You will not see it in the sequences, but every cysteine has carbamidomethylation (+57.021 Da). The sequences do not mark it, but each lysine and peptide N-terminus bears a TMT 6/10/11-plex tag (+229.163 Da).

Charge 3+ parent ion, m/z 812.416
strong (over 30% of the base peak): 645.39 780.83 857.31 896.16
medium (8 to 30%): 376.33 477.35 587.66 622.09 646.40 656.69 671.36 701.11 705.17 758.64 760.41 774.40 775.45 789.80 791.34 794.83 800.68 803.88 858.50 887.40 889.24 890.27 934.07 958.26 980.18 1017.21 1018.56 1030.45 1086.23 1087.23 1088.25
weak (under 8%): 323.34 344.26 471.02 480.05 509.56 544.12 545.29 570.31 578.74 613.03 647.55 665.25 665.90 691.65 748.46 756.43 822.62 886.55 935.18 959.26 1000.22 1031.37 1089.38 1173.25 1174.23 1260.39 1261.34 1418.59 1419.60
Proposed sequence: NPETSVTQSSSAQDEPATK
Confidence in the match: 0.99
PTMs: only the fixed ones
Formula: C95[13C]8H169N25[15N]2O40
Monoisotopic mass: 2434.2229 Da
Backbone bonds with an ion: 14 of 18
Species: Homo sapiens
Measured neutral mass: 2434.226 Da
Order taken from the database: P2-E3, S5-V6, S11-A12, P16-A17
Fragment assignments: 323.34 y4 2+ | 344.26 b1 | 376.33 y1 | 477.35 y2 | 570.31 b3 | 587.66 b9 2+ | 645.39 y4 | 646.40 y4 M+1 | 665.25 b11-H2O 2+ | 671.36 b4 | 756.43 y5-H2O | 774.40 y5 | 775.45 y5 M+1 | 780.83 y13-H2O 2+ | 789.80 y13 2+ | 857.31 b6 | 858.50 b6 M+1 | 889.24 y6 | 890.27 y6 M+1 | 896.16 b15 2+ | 958.26 b7 | 959.26 b7 M+1 | 980.18 b17 2+ | 1017.21 y7 | 1030.45 b18 2+ | 1086.23 b8 | 1087.23 b8 M+1 | 1260.39 b10 | 1261.34 b10 M+1 | 1418.59 b12 | 1419.60 b12 M+1

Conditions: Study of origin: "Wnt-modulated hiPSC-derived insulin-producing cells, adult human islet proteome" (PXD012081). This sample is of Homo sapiens origin. Conditions of this sample: run type: fraction series; material: hiPSC-derived pancreatic endocrine cells and adult pancreatic islets (mixed in TMT pool); extract: basic pH reversed-phase peptide fraction. Protein digestion was performed with trypsin. Which instrument and fragmentation? Orbitrap Fusion and CID. Fragment tolerance: 0.5 m/z.